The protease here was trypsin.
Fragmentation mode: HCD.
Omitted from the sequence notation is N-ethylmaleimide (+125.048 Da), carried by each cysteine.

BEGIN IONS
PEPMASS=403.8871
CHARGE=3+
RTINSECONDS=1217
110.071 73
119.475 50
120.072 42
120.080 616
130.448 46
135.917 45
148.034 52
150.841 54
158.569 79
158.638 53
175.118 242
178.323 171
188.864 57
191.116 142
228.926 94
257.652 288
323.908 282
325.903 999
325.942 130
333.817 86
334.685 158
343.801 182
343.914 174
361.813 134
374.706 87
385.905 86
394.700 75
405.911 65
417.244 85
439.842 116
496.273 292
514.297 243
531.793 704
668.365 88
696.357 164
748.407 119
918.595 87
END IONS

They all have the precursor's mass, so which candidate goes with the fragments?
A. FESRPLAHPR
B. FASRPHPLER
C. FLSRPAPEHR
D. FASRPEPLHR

FASRPHPLER, choice B.

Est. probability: 99%
Assigned peaks: 531.793: y9++, 120.080: imm. F, 496.273: y8++, 257.652: y4++, 514.297: y4, 175.118: y1, 696.357: b6, 191.116: a2, 748.407: y6, 668.365: a6, 374.706: y6++, 417.244: y3, 110.071: imm. H